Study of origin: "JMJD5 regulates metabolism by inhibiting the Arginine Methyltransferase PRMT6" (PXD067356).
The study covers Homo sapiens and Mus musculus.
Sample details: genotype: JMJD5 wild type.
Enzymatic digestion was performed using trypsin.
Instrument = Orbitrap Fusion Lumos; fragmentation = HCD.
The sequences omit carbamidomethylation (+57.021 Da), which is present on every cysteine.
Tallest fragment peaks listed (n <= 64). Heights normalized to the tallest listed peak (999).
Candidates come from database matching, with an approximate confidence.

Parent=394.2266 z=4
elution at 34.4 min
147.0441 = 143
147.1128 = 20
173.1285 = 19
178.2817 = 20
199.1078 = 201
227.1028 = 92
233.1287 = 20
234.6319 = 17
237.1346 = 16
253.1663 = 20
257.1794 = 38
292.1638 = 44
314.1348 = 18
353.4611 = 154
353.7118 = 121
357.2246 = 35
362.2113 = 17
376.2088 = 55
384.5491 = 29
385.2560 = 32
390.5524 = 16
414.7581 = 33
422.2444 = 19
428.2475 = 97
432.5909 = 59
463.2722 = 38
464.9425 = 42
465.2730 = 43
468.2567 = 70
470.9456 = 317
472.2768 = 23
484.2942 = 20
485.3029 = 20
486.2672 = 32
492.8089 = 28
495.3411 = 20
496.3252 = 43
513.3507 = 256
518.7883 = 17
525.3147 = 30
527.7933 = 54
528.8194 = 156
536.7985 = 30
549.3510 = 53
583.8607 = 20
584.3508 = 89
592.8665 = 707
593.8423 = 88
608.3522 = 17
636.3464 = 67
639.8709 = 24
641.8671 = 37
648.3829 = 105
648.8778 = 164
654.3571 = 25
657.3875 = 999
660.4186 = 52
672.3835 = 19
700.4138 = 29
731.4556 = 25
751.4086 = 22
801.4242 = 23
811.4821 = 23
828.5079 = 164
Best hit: YPESLRPAFPRLK
Confidence: firm, 99%
Modifications: none; Error: -0.2 ppm; Backbone bonds with an ion: 10 of 12; Measured neutral mass: 1572.877 Da; Residues the ladder does not order: P10-L12
Annotation:
y1+ 147.1128
int PE-CO 199.1078
int PE 227.1028
a2+ 233.1287
y4++ 257.1794
int PES 314.1348
y12++++ 353.4611
y12++++ isotope 353.7118
int SLR 357.2246
y7++ 414.7581
y12+++ 470.9456
y8-NH3++ 484.2942
int ESLR 486.2672
y8++ 492.8089
y4-H2O+ 495.3411
y4-NH3+ 496.3252
y4+ 513.3507
y9++ 549.3510
y10-H2O++ 583.8607
y10-NH3++ 584.3508
y10++ 592.8665
y11-H2O++ 648.3829
y11-NH3++ 648.8778
y11++ 657.3875
y5+ 660.4186
y6+ 731.4556
y7-NH3+ 811.4821
y7+ 828.5079